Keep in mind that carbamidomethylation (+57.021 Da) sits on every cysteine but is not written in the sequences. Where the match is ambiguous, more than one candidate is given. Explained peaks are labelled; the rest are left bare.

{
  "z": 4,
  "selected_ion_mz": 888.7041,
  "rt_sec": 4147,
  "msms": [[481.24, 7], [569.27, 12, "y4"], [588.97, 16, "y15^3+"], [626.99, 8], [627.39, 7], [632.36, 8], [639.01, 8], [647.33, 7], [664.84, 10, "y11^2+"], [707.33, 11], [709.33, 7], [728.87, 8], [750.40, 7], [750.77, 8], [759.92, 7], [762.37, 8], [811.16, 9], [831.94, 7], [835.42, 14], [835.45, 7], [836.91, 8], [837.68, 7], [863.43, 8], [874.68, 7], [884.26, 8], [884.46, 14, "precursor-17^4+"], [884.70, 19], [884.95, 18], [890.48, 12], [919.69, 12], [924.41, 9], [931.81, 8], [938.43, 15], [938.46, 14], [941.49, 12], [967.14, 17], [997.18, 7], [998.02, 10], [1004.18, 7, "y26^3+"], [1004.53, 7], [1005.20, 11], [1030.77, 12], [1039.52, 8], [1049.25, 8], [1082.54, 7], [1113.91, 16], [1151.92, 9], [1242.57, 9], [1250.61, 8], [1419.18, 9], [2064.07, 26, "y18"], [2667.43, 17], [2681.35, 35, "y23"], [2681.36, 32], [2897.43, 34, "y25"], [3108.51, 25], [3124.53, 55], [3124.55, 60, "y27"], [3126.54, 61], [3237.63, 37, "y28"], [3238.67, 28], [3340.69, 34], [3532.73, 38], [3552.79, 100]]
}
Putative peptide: VNTINLSETCDKISVIHEIGHALGMIHEHQR
Reliability: highly likely
Modifications: only the fixed ones
Monoisotopic mass: 3550.7773 Da
Error: +2.8 ppm
Bonds covered: 9 of 30
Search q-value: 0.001

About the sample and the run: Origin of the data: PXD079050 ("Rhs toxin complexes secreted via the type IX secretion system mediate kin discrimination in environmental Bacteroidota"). The biological source of the sample is Chryseobacterium nematophagum. Protein digestion was performed with trypsin. Mass spectrometer used: timsTOF HT.